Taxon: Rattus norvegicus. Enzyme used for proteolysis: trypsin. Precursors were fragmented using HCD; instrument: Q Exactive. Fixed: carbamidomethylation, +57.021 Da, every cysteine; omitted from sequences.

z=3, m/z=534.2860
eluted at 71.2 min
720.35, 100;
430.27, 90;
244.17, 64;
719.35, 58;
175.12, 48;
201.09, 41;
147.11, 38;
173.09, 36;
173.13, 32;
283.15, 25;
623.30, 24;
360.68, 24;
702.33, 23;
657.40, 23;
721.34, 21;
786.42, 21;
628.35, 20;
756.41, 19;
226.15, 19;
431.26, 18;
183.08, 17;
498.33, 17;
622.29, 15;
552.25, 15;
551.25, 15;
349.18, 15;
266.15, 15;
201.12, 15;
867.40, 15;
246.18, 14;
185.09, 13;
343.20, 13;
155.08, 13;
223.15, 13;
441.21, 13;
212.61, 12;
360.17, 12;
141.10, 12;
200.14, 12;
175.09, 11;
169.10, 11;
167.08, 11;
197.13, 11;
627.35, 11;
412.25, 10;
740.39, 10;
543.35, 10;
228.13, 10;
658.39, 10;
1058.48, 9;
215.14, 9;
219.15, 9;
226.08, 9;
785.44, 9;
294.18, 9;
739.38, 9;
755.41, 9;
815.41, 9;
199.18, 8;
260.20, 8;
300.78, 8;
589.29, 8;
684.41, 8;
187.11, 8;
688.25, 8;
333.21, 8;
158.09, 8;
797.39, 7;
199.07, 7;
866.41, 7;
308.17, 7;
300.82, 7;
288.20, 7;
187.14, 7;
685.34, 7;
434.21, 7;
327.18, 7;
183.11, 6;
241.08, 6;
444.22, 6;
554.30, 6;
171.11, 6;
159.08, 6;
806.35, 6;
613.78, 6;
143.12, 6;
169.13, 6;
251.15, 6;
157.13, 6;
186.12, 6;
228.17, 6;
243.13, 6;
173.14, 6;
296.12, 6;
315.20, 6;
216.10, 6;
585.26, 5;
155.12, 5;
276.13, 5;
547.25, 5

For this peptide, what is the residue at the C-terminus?
It is lysine (K).

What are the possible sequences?
- VKEEESLENIPSVK: very high, 99%

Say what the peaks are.
  147.11 y1
  228.17 b2
  246.18 y2
  315.20 y3-H2O
  333.21 y3
  412.25 y4-H2O
  430.27 y4
  543.35 y5
  657.40 y6
  702.33 b6
  719.35 b13-NH3^2
  786.42 y7
  797.39 b7-H2O
  815.41 b7
  1058.48 b9

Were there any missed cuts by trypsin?
Yes, 1; the enzyme did not cut after K2.